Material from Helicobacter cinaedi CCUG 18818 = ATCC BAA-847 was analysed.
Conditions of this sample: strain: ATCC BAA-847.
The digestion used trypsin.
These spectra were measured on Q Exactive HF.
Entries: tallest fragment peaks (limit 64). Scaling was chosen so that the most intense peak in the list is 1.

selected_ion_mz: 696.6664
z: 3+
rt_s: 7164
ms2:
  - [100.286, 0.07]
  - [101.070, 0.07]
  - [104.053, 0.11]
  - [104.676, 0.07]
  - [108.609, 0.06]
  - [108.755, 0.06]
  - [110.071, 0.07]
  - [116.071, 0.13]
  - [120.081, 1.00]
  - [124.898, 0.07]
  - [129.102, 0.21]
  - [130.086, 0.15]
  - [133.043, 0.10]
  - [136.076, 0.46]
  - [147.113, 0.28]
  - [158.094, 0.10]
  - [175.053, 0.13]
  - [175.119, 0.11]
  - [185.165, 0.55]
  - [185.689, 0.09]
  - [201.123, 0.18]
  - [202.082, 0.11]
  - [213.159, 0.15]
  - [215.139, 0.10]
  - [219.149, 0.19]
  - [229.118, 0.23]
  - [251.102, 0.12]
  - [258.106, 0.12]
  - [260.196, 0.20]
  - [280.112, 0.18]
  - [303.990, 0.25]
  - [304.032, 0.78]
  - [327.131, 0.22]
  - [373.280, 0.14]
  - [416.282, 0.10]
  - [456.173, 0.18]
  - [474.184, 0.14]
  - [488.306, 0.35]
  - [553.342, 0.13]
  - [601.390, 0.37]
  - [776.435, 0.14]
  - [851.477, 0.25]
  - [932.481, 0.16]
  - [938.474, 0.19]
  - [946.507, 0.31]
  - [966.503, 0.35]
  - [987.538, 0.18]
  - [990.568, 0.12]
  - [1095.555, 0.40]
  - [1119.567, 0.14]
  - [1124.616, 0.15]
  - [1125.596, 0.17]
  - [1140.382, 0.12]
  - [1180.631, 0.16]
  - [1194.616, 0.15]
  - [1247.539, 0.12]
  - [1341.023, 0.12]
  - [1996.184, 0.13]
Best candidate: ESQEIC[Carbamidomethyl]FVEDSYIDILK
Probability correct: 99%
Mods: carbamidomethylation on C6
Elemental formula: C92H142N20O33S
Share of listed intensity explained: 49%
Backbone bonds with an ion: 10 of 16
Precursor neutral mass: 2086.977 Da
Stretches of unproven order: E1-E4, I5-F7, S11-Y12
Matched peaks: {"101.07": "imm(Q)", "120.08": "imm(F)", "129.10": "y1-18", "130.09": "y1-17", "133.04": "imm(C(cam))", "136.08": "imm(Y)", "147.11": "y1", "201.12": "internal VE-28", "229.12": "internal VE", "251.10": "internal SY", "258.11": "internal QE", "260.20": "y2", "327.13": "b3-18", "373.28": "y3", "456.17": "b4-18", "474.18": "b4", "488.31": "y4", "601.39": "y5", "851.48": "y7", "966.50": "y8", "1095.56": "y9", "1194.62": "y10"}